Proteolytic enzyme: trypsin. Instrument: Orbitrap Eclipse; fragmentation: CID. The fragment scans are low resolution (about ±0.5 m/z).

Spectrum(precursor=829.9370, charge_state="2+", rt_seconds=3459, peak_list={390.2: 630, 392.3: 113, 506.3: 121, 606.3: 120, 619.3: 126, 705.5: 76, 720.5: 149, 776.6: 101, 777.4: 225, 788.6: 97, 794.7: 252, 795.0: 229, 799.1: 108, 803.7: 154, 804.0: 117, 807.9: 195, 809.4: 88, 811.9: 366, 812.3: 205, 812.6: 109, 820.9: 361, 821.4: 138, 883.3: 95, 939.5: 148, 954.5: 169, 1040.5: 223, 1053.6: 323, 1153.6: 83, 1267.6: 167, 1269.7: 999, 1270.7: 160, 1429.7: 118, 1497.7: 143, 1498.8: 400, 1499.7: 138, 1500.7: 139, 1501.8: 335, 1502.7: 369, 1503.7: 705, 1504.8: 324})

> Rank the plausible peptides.
(+304.21)-SNLTYAVTDGASR
Certainty: confident

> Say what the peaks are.
1269.7 is b9, 390.2 is y4, 820.9 is prec-H2O(2+), 1053.6 is b7, 1040.5 is y10, 954.5 is b6, 1267.6 is y12, 1270.7 is b9+i, 720.5 is b4, 939.5 is y9, 619.3 is b3, 506.3 is b2, 606.3 is y6, 392.3 is b1, 776.6 is y8, 1153.6 is y11, 705.5 is y7

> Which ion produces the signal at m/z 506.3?
Identity of m/z 506.3: b2 - the first 2 residues (SN), charge 1+.